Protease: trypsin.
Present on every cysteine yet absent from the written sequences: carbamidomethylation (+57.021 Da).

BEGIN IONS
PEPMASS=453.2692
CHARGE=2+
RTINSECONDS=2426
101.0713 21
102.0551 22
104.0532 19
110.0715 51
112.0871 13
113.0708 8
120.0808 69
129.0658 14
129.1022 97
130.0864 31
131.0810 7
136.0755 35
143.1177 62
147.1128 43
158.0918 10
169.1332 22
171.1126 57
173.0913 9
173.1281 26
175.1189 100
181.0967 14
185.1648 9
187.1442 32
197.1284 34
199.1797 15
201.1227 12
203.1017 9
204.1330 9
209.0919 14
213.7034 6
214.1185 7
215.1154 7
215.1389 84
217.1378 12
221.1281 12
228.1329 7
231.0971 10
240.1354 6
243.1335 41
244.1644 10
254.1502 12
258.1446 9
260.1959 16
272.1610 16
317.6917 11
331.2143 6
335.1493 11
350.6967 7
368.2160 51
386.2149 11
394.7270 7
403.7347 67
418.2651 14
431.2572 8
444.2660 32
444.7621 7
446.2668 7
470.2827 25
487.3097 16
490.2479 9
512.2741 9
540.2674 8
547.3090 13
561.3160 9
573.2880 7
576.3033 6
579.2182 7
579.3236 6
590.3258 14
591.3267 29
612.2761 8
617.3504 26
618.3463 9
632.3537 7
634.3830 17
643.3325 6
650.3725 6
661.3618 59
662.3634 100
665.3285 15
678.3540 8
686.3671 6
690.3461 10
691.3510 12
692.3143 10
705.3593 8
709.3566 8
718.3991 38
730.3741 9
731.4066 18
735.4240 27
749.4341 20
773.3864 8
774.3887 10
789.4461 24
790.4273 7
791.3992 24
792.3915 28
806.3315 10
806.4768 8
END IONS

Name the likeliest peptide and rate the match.
VATFGVRR [99%]

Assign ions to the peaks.
175.12 [y1] | 120.08 [Imm-F] | 403.73 [y7++] | 143.12 [a2] | 171.11 [b2] | 368.22 [y6++] | 718.40 [y6-NH3] | 444.27 [precursor-H2O++] | 735.42 [y6] | 617.35 [y5-NH3] | 470.28 [y4-NH3] | 634.38 [y5] | 487.31 [y4] | 272.16 [b3] | 112.09 [Imm-R-NH3] | 254.15 [b3-H2O] | 317.69 [y5++] | 244.16 [a3] | 158.09 [y1-NH3] | 444.76 [precursor-NH3++] | 394.73 [y7-H2O++]

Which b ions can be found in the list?
b2 and b3.

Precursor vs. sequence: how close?
From the calculated m/z, 453.2694, an error of -0.5 ppm follows.

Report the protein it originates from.
Prostatic spermine-binding protein (Sbp, P15501), residues 108 to 115 (shared; other genes: 1).